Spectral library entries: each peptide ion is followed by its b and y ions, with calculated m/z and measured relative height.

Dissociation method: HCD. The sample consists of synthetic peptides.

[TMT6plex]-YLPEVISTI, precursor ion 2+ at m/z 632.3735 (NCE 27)
132.102	70	y1
233.150	310	y2
320.182	170	y3
506.318	130	b2
732.413	500	b4
831.481	999	b5
944.565	609	b6
1031.597	250	b7

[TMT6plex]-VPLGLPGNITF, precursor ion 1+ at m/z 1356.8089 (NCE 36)
267.134	20	y2
329.239	999	b1
426.291	100	b2
539.375	170	b3
596.397	629	b4
648.335	140	y6
709.481	200	b5
863.555	10	b7
977.598	50	b8
1028.578	10	y10

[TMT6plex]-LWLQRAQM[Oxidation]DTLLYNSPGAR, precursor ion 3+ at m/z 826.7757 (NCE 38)
175.119	833	y1
343.254	999	b1
400.230	833	y4
463.792	333	b5(2+)
487.262	333	y5
499.311	166	b6(2+)
529.334	583	b2
563.340	166	b7(2+)
601.305	500	y6
642.418	583	b3
694.371	250	b9(2+)
744.895	250	b10(2+)
764.369	916	y7
770.476	333	b4
801.437	250	b11(2+)
857.979	250	b12(2+)
877.453	583	y8
939.511	83	b13(2+)
990.537	416	y9
996.532	166	b14(2+)
1091.584	833	y10
1206.611	166	y11